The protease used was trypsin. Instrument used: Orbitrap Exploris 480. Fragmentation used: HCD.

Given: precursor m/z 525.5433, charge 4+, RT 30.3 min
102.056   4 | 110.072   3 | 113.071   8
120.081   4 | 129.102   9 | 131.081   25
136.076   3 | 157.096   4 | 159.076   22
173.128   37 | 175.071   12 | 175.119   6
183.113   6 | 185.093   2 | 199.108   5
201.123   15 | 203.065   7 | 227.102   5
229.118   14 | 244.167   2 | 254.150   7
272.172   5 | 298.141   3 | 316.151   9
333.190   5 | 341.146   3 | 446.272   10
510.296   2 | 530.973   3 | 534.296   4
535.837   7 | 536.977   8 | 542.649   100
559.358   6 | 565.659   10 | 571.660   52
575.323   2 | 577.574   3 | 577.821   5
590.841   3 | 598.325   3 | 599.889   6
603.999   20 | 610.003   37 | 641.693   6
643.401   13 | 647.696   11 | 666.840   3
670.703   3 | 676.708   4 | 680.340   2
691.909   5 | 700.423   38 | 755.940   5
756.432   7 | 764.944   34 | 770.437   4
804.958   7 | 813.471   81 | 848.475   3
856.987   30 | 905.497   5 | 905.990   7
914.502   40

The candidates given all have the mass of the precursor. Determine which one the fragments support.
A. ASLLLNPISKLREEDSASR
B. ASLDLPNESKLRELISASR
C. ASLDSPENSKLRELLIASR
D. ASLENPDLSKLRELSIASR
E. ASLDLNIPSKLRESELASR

Candidate C, ASLDSPENSKLRELLIASR.

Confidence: 0.99
Annotation:
y(14)+++ 542.65
y(14)++ 813.47
y(15)+++ 571.66
y(16)++ 914.50
y(12)++ 700.42
y(16)+++ 610.00
int SL-CO 173.13
y(13)++ 764.94
y(15)++ 856.99
a(2) 131.08
b(2) 159.08
int SL 201.12
int LD 229.12
y(11)++ 643.40
int DS-CO 175.07
y(17)+++ 647.70
y(4) 446.27
int SLD 316.15
b(3)-H2O 254.15
y(9)++ 535.84
y(13)-NH3++ 756.43
int DS 203.07
y(14)-NH3++ 804.96
y(16)-NH3++ 905.99
int SL-H2O 183.11
y(1) 175.12
y(5) 559.36
y(10)++ 599.89
int PE-CO 199.11
y(3) 333.19
y(12)-NH3++ 691.91
int PE 227.10
y(13)-H2O++ 755.94
y(16)-H2O++ 905.50
y(18)+++ 676.71
Imm-E 102.06
int SP-CO 157.10
y(15)-NH3++ 848.48
int PEN 341.15
int SLD-H2O 298.14
int SP 185.09
a(3) 244.17
y(13)+++ 510.30